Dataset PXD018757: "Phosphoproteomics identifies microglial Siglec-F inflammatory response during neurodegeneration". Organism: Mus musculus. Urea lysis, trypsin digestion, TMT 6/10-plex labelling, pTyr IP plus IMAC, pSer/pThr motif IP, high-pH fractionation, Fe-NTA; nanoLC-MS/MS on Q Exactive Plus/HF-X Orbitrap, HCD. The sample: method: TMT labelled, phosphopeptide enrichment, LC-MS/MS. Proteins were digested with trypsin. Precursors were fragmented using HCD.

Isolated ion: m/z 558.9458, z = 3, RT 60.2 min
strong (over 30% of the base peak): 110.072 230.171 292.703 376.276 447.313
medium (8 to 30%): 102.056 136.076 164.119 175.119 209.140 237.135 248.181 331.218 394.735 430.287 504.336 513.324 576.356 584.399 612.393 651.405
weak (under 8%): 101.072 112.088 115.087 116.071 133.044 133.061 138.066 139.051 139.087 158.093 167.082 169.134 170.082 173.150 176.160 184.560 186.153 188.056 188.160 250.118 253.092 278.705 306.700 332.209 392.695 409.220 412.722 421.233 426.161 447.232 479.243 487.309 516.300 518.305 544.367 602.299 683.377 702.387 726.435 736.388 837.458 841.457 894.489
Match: (+229.16)-TVT(+79.97)VNDC(+57.02)EAK(+229.16)
Certainty: very high
Modifications: a TMT 6/10/11-plex tag on the N-terminus, phosphorylation on T3, carbamidomethylation on C7 and a TMT 6/10/11-plex tag on K10; Mass error: +3.2 ppm; Explained intensity: 33%; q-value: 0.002; Source protein: Sodium- and chloride-dependent GABA transporter 3 (Slc6a11, P31650); Residues: 601-610; Measured neutral mass: 1673.816 Da
Peak identities: 447.31 -> y2 | 230.17 -> intact tag | 376.28 -> y1 | 513.32 -> b3-98 | 612.39 -> b4-98 | 576.36 -> y3 | 331.22 -> b1 | 102.06 -> immonium E | 430.29 -> b2 | 736.39 -> y4 | 133.04 -> immonium C(cam) | 841.46 -> b6-98 | 726.44 -> b5-98